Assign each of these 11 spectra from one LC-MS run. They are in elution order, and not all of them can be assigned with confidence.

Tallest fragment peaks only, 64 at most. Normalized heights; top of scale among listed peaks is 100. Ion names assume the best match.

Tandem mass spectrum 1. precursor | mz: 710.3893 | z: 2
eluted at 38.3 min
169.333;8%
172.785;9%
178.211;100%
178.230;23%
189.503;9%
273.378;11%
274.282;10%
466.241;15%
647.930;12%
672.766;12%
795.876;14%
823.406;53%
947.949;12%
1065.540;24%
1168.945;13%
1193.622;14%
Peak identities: {"y3": 466.24, "y7": 823.41, "y8": 1065.54, "y9": 1193.62}
Best hit: ILQK[+114.0429]GQTAYQR
Est. probability: 90%
Mods: a diglycine remnant of ubiquitin on K4 | Elemental formula: C61H102N20O19 | Explained intensity: 31% | Backbone bonds with an ion: 4 of 10 | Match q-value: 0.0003

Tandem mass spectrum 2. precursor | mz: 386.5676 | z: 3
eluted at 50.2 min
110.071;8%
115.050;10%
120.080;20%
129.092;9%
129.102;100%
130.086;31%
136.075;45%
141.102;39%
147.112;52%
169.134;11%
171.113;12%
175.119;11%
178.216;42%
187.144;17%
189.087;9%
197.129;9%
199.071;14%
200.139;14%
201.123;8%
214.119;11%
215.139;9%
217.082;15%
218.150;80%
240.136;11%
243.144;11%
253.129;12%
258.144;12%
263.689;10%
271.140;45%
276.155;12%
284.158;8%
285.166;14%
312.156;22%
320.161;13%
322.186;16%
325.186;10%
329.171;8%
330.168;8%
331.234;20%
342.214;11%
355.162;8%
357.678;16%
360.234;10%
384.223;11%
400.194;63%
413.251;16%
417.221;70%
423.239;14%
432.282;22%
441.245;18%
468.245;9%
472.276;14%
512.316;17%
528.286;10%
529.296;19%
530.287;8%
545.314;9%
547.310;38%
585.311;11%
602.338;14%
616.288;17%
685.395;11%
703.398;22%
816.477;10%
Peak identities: {"y1": 147.11, "y2": 218.15, "y3": 331.23, "y4": 432.28, "y5": 547.31, "y7": 703.40, "y8": 816.48, "b2": 342.21, "b4": 512.32, "y1-H2O": 129.10, "y1-NH3": 130.09, "y2-H2O": 200.14, "y2-NH3": 201.12, "y5-H2O": 529.30, "y5-NH3": 530.29, "y7-H2O": 685.40, "b2-NH3": 325.19, "int(DTI-H2O)": 312.16, "int(DTI)": 330.17, "int(K[+114.0429]LG)": 413.25}
Best hit: VK[+114.0429]LGVDTIAK
Est. probability: 99%
Mods: a diglycine remnant of ubiquitin on K2 | Elemental formula: C51H92N14O16 | Explained intensity: 41% | Backbone bonds with an ion: 8 of 9 | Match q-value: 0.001

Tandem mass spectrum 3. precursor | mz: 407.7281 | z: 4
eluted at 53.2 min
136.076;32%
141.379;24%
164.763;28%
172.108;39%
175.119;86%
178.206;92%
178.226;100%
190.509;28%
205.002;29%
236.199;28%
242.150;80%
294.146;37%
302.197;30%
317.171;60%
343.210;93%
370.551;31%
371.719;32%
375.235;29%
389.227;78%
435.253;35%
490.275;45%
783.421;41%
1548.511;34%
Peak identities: {"y1": 175.12, "y3": 343.21, "y3++": 172.11, "y4": 490.28}
Best hit: GRPTK[+114.0429]EILEFPAR
Est. probability: 90%
Mods: a diglycine remnant of ubiquitin on K5 | Elemental formula: C72H118N22O21 | Explained intensity: 24% | Backbone bonds with an ion: 3 of 12 | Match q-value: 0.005

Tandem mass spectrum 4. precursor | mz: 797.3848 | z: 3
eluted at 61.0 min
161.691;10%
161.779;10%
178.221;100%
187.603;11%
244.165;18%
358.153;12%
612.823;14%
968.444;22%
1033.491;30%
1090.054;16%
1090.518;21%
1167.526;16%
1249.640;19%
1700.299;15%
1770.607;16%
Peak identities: {"y2": 244.17, "y7": 968.44, "y9": 1167.53, "y16++": 1033.49}
Best hit: NPLAATHEFK[+114.0429]QAC[+57.0215]QLC[+57.0215]YPK
Est. probability: 60%

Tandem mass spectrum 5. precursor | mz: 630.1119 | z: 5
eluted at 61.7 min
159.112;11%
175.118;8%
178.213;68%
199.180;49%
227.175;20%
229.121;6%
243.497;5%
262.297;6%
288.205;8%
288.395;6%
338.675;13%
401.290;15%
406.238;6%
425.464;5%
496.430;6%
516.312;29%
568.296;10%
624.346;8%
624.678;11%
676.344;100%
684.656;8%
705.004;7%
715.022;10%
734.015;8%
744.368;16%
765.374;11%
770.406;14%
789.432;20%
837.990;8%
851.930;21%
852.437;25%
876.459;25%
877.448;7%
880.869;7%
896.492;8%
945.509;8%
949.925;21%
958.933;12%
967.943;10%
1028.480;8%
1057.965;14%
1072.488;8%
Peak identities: {"y1": 175.12, "y2": 288.21, "y3": 401.29, "y4": 516.31, "y5": 676.34, "y5++": 338.68, "y6": 789.43, "y7": 876.46, "b2": 227.18, "b17++": 1028.48, "b18+++": 715.02, "a2": 199.18}
Best hit: LIEQIHPSK[+114.0429]DENQHSNASQSLC[+57.0215]DIIR
Est. probability: 90%
Mods: a diglycine remnant of ubiquitin on K9 and carbamidomethylation on C22 | Elemental formula: C130H212N42O47S | Explained intensity: 46% | Backbone bonds with an ion: 10 of 25 | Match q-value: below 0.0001

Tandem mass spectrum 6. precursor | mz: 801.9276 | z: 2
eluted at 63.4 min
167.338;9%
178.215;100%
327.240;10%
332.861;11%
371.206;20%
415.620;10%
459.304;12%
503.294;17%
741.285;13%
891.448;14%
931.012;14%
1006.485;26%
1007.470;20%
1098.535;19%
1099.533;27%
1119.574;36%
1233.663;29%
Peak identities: {"y7": 891.45, "y8": 1006.49, "y9": 1119.57, "b3": 371.21}
Best hit: AGK[+114.0429]LLDYLQENPK
Est. probability: 90%
Mods: a diglycine remnant of ubiquitin on K3 | Elemental formula: C71H115N19O23 | Explained intensity: 25% | Backbone bonds with an ion: 4 of 12 | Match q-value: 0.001

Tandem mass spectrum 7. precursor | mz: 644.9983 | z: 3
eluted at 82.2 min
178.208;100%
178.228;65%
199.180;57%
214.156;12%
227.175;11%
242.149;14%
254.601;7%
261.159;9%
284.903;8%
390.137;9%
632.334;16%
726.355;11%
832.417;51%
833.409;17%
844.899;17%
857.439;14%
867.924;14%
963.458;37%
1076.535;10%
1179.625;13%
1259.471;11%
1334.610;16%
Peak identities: {"y2": 261.16, "y4": 632.33, "y6": 832.42, "y7": 963.46, "y8": 1076.54, "y10": 1334.61, "b2": 227.18, "b7": 857.44, "y13-H2O++": 844.90, "a2": 199.18, "int(IQ-CO)": 214.16, "int(IQ)": 242.15}
Best hit: LIQLMEEIMAEK[+114.0429]ENK
Est. probability: 98%
Mods: a diglycine remnant of ubiquitin on K12 | Elemental formula: C82H141N21O28S2 | Explained intensity: 51% | Backbone bonds with an ion: 7 of 14 | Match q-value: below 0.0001

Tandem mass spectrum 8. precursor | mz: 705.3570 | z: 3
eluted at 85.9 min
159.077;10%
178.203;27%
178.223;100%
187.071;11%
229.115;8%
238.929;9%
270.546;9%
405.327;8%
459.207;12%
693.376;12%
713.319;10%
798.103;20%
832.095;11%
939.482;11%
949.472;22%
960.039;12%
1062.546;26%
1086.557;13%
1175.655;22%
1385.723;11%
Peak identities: {"y7": 939.48, "y8": 1086.56, "y10": 1385.72, "y10++": 693.38, "b2": 187.07, "a2": 159.08}
Best hit: DAASGEVVGK[+114.0429]FYLDLYPR
Est. probability: 60%

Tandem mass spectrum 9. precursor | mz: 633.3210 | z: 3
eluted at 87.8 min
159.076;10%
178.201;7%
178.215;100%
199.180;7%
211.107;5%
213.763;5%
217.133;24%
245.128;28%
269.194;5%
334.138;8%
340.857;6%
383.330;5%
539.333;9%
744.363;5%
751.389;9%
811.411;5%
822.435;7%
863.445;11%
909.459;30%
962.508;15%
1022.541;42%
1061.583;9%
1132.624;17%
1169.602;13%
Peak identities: {"y7": 863.45, "y8": 962.51, "y9": 1061.58, "y10": 1132.62, "b3": 334.14, "y5-H2O++": 245.13, "a2": 159.08}
Best hit: GEFEGFVAVVNK[+114.0429]AMSAK
Est. probability: 70%
Alternative assignments: GEFEGFVAVVNKAMSAK[+114.0429] (confidence 20%)

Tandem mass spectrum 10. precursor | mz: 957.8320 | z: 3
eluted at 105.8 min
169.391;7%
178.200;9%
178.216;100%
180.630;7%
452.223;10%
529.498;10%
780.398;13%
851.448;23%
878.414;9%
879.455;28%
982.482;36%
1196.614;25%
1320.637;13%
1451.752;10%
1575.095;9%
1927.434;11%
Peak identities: {"y4": 452.22, "y7": 780.40, "y8": 851.45, "y9": 982.48, "y11": 1196.61, "b8": 879.46, "b12": 1320.64}
Best hit: [-17.0265]-QNISPDKIPWSALK[+114.0429]TLMAQSIYGGR
Est. probability: 90%
Mods: cyclisation to pyroglutamate on the N-terminus and a diglycine remnant of ubiquitin on K14 | Elemental formula: C128H203N35O38S | Explained intensity: 46% | Backbone bonds with an ion: 7 of 24 | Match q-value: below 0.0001

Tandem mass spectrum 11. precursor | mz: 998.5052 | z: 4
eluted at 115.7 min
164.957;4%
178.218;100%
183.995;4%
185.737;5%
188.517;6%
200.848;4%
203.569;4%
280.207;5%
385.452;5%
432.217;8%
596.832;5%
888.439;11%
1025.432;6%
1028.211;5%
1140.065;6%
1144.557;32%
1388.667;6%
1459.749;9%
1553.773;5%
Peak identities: {"y3": 432.22, "y7": 888.44, "y10": 1144.56, "y12": 1388.67, "y13": 1459.75}
Best hit: IAK[+114.0429]ASGATILSTLANLEGEETFEAAMLGQAEEVVQER
Est. probability: 60%

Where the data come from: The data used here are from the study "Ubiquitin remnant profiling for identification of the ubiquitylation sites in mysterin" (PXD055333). Sample from Homo sapiens. Recorded for this sample: strain: HEK293T; material: cells; genotype: mysterin RING finger mutant (H4014N) overexpression; extract: K-ε-GG ubiquitin remnant peptide enrichment. Proteins were cut into peptides with trypsin. Acquired on Orbitrap Fusion Lumos with HCD.